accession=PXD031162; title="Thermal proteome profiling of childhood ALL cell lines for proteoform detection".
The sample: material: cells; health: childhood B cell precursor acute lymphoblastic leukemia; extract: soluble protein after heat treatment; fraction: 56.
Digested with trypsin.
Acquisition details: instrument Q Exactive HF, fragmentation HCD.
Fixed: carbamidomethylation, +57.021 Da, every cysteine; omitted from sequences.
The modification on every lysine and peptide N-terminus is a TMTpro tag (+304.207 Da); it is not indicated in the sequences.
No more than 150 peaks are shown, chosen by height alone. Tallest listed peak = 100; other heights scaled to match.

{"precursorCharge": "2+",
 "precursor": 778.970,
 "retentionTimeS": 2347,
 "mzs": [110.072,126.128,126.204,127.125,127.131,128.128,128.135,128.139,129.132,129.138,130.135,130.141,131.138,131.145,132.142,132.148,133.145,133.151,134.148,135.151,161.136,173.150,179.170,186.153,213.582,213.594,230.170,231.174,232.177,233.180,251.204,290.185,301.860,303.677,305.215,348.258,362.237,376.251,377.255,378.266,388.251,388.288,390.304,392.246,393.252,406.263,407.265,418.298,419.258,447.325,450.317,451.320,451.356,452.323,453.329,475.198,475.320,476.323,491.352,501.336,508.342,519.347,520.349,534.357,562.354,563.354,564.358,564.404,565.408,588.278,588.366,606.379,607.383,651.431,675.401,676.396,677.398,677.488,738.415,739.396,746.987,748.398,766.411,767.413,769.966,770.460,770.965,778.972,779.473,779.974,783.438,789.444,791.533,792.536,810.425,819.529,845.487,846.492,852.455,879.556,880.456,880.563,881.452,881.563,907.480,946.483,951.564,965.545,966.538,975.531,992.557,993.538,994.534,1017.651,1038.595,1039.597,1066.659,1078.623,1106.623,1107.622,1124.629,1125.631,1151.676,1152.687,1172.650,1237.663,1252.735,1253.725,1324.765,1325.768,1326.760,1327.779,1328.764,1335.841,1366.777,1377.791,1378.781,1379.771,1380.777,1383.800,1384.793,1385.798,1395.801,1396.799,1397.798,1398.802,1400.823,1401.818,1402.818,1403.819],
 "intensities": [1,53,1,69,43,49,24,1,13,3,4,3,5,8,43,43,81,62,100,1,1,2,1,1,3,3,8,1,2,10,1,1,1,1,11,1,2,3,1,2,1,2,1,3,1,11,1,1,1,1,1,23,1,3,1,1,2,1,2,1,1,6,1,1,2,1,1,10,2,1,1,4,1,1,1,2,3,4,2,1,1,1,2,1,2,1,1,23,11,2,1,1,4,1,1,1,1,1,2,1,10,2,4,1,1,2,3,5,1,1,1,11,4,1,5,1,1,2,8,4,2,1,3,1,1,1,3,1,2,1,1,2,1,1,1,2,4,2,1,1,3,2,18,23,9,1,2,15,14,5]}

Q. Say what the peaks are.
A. y1 +K = 451.320 | y2 +L = 564.404 | y3 +L = 677.488 | y4 +N = 791.533 | y5 +C = 951.564 | y6 +S = 1038.595 | y7 +L = 1151.676 | b1 +T = 406.263 | b2 +L = 519.347 | b3 +S = 606.379 | b4 +C = 766.411 | b5 +N = 880.456 | b6 +L = 993.538 | b7 +L = 1106.623 | b2-H2O = 501.336 | b3-H2O = 588.366 | b4-H2O = 748.398 | b6-H2O = 975.531 | a1 = 378.266 | a2 = 491.352 | a4 = 738.415 | a5 = 852.455 | a6 = 965.545 | a7 = 1078.623 | parent-H2O++ = 769.966 | parent++ = 778.972 | internal LSCN = 475.198 | intact tag = 305.215 | tag reporter = 126.128 | tag reporter = 127.125 | tag reporter = 127.131 | tag reporter = 128.128 | tag reporter = 128.135 | tag reporter = 128.139 | tag reporter = 129.132 | tag reporter = 129.138 | tag reporter = 130.135 | tag reporter = 130.141 | tag reporter = 131.138 | tag reporter = 131.145 | tag reporter = 132.142 | tag reporter = 132.148 | tag reporter = 133.145 | tag reporter = 133.151 | tag reporter = 134.148 | tag reporter = 135.151 | b1 13C = 407.265 | y1 13C = 452.323 | y1 13C2 = 453.329 | b2 13C = 520.349 | y2 13C = 565.408 | b3 13C = 607.383 | b4 13C = 767.413 | parent++ 13C = 779.473 | parent++ 13C2 = 779.974 | y4 13C = 792.536 | b5 13C = 881.452 | b6 13C = 994.534 | y6 13C = 1039.597 | b7 13C = 1107.622 | y7 13C = 1152.687

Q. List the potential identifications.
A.
1) TLSCNLLK (99%)